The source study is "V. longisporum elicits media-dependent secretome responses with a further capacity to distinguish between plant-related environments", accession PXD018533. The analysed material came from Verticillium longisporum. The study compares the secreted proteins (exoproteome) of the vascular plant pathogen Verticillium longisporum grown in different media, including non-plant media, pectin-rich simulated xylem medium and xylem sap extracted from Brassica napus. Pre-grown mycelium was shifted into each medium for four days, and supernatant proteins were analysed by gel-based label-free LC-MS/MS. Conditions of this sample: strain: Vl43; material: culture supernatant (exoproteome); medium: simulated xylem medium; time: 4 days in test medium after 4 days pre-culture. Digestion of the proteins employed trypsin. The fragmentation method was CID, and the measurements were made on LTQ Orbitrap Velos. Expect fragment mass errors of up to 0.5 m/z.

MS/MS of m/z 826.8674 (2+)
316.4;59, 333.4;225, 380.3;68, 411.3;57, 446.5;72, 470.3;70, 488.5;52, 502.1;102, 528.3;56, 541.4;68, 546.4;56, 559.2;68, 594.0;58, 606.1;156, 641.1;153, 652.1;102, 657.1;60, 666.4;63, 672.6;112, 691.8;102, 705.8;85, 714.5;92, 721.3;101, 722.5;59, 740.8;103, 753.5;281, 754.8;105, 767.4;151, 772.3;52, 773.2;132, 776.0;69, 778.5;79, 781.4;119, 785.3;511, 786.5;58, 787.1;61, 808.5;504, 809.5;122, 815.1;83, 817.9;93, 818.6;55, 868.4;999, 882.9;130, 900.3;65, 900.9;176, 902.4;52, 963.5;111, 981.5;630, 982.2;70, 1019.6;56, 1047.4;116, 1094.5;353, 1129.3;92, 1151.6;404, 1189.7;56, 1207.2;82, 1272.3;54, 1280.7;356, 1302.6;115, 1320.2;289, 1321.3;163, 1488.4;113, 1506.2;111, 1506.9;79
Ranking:
1. GWEEGLLDM[Oxidation]C[Carbamidomethyl]IGEK, confident, 99%
Formula: C70H109N17O25S2 | Theoretical neutral mass: 1651.7222 Da | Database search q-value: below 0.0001 | Neutral mass: 1651.720 Da | Residues whose order the peaks leave open: G1-E3, G12-E13
Fragment ions:
316.4;59 = y3-NH3, 333.4;225 = y3, 380.3;68 = n/a, 411.3;57 = n/a, 446.5;72 = y4, 470.3;70 = n/a, 488.5;52 = n/a, 502.1;102 = b4, 528.3;56 = n/a, 541.4;68 = b5-H2O, 546.4;56 = n/a, 559.2;68 = b5, 594.0;58 = n/a, 606.1;156 = y5, 641.1;153 = y11++, 652.1;102 = n/a, 657.1;60 = n/a, 666.4;63 = n/a, 672.6;112 = b6, 691.8;102 = n/a, 705.8;85 = n/a, 714.5;92 = n/a, 721.3;101 = n/a, 722.5;59 = n/a, 740.8;103 = n/a, 753.5;281 = y6, 754.8;105 = n/a, 767.4;151 = b7-H2O, 772.3;52 = n/a, 773.2;132 = n/a, 776.0;69 = n/a, 778.5;79 = n/a, 781.4;119 = n/a, 785.3;511 = b7, 786.5;58 = b7 isotope, 787.1;61 = n/a, 808.5;504 = n/a, 809.5;122 = n/a, 815.1;83 = n/a, 817.9;93 = prec-H2O++, 818.6;55 = n/a, 868.4;999 = y7, 882.9;130 = n/a, 900.3;65 = b8, 900.9;176 = n/a, 902.4;52 = n/a, 963.5;111 = y8-H2O, 981.5;630 = y8, 982.2;70 = n/a, 1019.6;56 = a9, 1047.4;116 = b9, 1094.5;353 = y9, 1129.3;92 = n/a, 1151.6;404 = y10, 1189.7;56 = n/a, 1207.2;82 = n/a, 1272.3;54 = n/a, 1280.7;356 = y11, 1302.6;115 = b11-H2O, 1320.2;289 = n/a, 1321.3;163 = n/a, 1488.4;113 = n/a, 1506.2;111 = n/a, 1506.9;79 = b13